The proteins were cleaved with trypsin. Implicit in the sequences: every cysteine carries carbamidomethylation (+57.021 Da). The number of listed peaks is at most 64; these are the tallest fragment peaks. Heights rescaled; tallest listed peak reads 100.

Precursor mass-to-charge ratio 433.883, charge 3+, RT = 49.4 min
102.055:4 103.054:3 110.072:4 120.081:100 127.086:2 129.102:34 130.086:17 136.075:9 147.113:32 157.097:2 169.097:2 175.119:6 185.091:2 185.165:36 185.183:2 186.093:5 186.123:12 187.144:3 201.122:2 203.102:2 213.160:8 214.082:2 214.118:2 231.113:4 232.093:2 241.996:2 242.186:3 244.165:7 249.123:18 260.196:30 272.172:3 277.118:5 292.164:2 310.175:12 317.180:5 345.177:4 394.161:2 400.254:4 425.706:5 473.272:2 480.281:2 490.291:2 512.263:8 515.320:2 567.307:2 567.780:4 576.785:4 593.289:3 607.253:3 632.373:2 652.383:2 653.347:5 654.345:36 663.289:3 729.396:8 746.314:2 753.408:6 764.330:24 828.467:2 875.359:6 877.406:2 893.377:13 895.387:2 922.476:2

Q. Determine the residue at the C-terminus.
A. Residue: lysine (K).

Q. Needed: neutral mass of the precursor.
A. 1298.627 Da [(m/z − 1.00728) × 3].

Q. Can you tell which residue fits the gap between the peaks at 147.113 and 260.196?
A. The gap is 113.083, which matches leucine or isoleucine (L/I), residue mass 113.084.

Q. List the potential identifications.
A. FETNNRYDIK (confident, 99%)

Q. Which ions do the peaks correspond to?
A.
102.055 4 immonium E
103.054 3 ?
110.072 4 ?
120.081 100 immonium F
127.086 2 ?
129.102 34 y1-H2O
130.086 17 y1-NH3
136.075 9 immonium Y
147.113 32 y1
157.097 2 ?
169.097 2 ?
175.119 6 ?
185.091 2 ?
185.165 36 ?
185.183 2 ?
186.093 5 ?
186.123 12 ?
187.144 3 ?
201.122 2 ?
203.102 2 ?
213.160 8 ?
214.082 2 ?
214.118 2 ?
231.113 4 ?
232.093 2 ?
241.996 2 ?
242.186 3 y2-H2O
244.165 7 ?
249.123 18 a2
260.196 30 y2
272.172 3 ?
277.118 5 b2
292.164 2 ?
310.175 12 ?
317.180 5 ?
345.177 4 ?
394.161 2 ?
400.254 4 ?
425.706 5 ?
473.272 2 ?
480.281 2 ?
490.291 2 ?
512.263 8 y8++
515.320 2 ?
567.307 2 ?
567.780 4 y9-H2O++
576.785 4 y9++
593.289 3 ?
607.253 3 ?
632.373 2 ?
652.383 2 ?
653.347 5 ?
654.345 36 ?
663.289 3 ?
729.396 8 ?
746.314 2 ?
753.408 6 ?
764.330 24 ?
828.467 2 ?
875.359 6 ?
877.406 2 ?
893.377 13 ?
895.387 2 ?
922.476 2 y7

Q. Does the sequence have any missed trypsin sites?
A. Missed cleavages: 1; C-terminal to R6.

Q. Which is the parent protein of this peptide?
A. Phospholipid scramblase 4 (Plscr4, P58196), residues 133 to 142.